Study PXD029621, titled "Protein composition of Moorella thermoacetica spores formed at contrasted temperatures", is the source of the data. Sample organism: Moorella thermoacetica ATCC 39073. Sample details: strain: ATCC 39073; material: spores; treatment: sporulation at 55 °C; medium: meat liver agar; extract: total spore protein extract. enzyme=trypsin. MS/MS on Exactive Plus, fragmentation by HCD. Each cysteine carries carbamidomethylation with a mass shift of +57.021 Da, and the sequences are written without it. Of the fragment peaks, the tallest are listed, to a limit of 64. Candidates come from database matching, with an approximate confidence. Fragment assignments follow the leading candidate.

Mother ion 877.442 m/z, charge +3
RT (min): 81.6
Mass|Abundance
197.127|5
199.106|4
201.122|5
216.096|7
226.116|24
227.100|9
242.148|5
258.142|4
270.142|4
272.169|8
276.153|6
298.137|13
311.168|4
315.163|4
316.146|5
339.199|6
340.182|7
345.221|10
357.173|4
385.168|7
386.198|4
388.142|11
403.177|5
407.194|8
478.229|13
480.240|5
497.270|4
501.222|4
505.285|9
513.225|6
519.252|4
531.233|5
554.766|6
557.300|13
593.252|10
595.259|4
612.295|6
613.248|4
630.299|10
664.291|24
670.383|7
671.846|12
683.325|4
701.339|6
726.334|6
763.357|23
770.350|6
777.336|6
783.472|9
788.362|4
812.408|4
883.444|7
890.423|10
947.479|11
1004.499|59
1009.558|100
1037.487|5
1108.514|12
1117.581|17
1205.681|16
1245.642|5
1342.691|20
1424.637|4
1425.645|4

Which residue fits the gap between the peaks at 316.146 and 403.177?
The match is serine (S): gap 87.031, residue mass 87.032.

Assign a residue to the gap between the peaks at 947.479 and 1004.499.
The peaks are 57.020 apart, matching glycine (G) with residue mass 57.021.

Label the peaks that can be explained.
201.122 [internal SI] | 216.096 [internal SQ] | 226.116 [internal PQ] | 242.148 [internal QI] | 258.142 [y2-H2O] | 276.153 [y2] | 298.137 [b3-H2O] | 315.163 [internal SQV] | 316.146 [b3] | 339.199 [internal PQI] | 357.173 [internal VADA] | 385.168 [b4-H2O] | 386.198 [internal SQVA] | 388.142 [internal SAND] | 403.177 [b4] | 407.194 [y3] | 478.229 [y4] | 513.225 [b5-H2O] | 531.233 [b5] | 593.252 [y5] | 612.295 [b6-H2O] | 630.299 [b6] | 664.291 [y6] | 671.846 [y13++] | 683.325 [b7-H2O] | 701.339 [b7] | 763.357 [y7] | 770.350 [b8-H2O] | 788.362 [b8] | 883.444 [b9-H2O] | 947.479 [y9] | 1004.499 [y10] | 1117.581 [y11] | 1245.642 [y12] | 1342.691 [y13]

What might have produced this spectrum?
DSISQVASISANDPQIGALVADAMEK
Probability: 0.90
Next best: none

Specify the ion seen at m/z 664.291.
The peak at m/z 664.291 is the ion y6, which here means the last 6 residues (ADAMEK), charge 1+.